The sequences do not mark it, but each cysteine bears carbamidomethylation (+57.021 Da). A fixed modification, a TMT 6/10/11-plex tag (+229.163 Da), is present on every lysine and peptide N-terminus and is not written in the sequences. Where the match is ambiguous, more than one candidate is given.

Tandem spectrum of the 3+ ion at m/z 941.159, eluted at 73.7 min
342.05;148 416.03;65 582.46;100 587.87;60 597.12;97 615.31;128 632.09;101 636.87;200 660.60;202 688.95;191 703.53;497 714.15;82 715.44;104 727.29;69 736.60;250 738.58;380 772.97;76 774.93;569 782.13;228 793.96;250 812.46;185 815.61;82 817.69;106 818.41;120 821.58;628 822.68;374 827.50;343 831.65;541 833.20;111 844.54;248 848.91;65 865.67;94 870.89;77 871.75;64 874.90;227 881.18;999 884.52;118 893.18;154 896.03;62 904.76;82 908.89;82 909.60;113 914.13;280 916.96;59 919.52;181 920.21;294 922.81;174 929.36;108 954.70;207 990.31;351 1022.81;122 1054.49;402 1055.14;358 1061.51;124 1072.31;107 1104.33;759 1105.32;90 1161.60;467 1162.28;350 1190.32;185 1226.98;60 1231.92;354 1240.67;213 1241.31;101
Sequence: LAGKPTHVNVSVVM[Oxidation]AEVDGTCY
ID confidence: confident, 99%
Chemical formula: C117[13C]8H203N29[15N]2O38S2; Theoretical neutral mass: 2820.4556 Da; Matched intensity: 59%; Cleavages seen: 14 of 21; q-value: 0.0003; Taxon: Homo sapiens; Precursor neutral mass: 2820.455 Da; Residues whose order the peaks leave open: L1-H7, C21-Y22
Peak identities: 342.05 [y(2) +CY] | 615.31 [y(5) +DGT] | 714.15 [y(6) +V] | 914.13 [y(8) +AE] | 1061.51 [y(9) +M[Oxidation]] | 582.46 [b(7)²⁺] | 632.09 [b(8)²⁺ +V] | 688.95 [b(9)²⁺ +N] | 738.58 [b(10)²⁺ +V] | 782.13 [b(11)²⁺ +S] | 831.65 [b(12)²⁺ +V] | 881.18 [b(13)²⁺ +V] | 587.87 [b(13)³⁺] | 954.70 [b(14)²⁺ +M[Oxidation]] | 636.87 [b(14)³⁺] | 990.31 [b(15)²⁺ +A] | 660.60 [b(15)³⁺] | 1054.49 [b(16)²⁺ +E] | 703.53 [b(16)³⁺] | 1104.33 [b(17)²⁺ +V] | 736.60 [b(17)³⁺] | 1161.60 [b(18)²⁺ +D] | 774.93 [b(18)³⁺] | 1190.32 [b(19)²⁺ +G] | 793.96 [b(19)³⁺] | 597.12 [y(5)-H2O] | 772.97 [b(11)-H2O²⁺] | 827.50 [b(20)³⁺ or y(21)³⁺]

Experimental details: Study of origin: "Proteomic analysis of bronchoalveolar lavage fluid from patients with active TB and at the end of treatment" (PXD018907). Taxonomy: Homo sapiens. BALF supernatant filtered, concentrated, albumin/IgG depleted, acetone precipitated, FASP trypsin digestion, TMT 10-plex labelling, pooled, C18 StageTip high-pH fractionation (10 fractions); nanoLC C18, Orbitrap Fusion Lumos, positive DDA SPS-MS3. Recorded for this sample: material: bronchoalveolar lavage fluid supernatant; mixed groups: active TB pretreatment and end of treatment in one TMT set; extract: albumin and IgG depleted, C18 StageTip fractionated peptides; fraction: fraction 7. Peptides were generated by digestion with trypsin. The spectra come from Orbitrap Fusion Lumos, and fragmentation was by CID. Fragment tolerance: 0.5 m/z.